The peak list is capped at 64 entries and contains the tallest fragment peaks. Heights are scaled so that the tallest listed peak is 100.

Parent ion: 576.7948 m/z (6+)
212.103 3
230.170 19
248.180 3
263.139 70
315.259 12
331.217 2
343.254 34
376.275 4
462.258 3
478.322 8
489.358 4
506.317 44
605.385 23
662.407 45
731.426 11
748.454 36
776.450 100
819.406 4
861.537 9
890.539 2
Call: (tmt)-TMLEDLGMDDEGDDDPVPLPNVNAAILK(tmt), tentative
Peaks accounted for: 230.170: cleaved tag; 331.217: b1; 376.275: y1; 462.258: b2; 489.358: y2; 819.406: b5

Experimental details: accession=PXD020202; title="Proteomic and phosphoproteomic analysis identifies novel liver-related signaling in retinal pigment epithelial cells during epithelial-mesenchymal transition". The sample under study is from Homo sapiens. The proteins had been digested by trypsin. Instrument for these spectra: Q Exactive. These are deconvoluted peaks, so an ion of higher charge, the precursor included, can appear at its 1+ m/z.